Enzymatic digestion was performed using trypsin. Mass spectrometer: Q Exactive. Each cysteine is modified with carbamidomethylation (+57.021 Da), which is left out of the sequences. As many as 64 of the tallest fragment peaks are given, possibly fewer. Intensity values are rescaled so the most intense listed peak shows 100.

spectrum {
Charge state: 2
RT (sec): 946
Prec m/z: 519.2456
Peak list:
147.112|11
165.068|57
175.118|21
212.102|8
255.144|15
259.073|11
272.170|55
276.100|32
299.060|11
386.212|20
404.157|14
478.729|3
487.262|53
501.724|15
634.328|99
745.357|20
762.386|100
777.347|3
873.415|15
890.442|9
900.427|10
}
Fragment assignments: 175.118 -> y1 +R, 272.170 -> y2 +P, 386.212 -> y3 +N, 487.262 -> y4 +T, 634.328 -> y5 +F, 762.386 -> y6 +Q, 890.442 -> y7 +Q, 276.100 -> b2 +M[Oxidation]Q, 404.157 -> b3 +Q, 255.144 -> y2-NH3, 745.357 -> y6-NH3, 873.415 -> y7-NH3, 212.102 -> b2-CH4SO, 259.073 -> b2-NH3
Potential peptides:
1. M[Oxidation]QQFTNPR (confidence 0.99)
Calculated monoisotopic mass: 1036.4760 Da
Error: +0.6 ppm
Cleavages seen: 7 of 7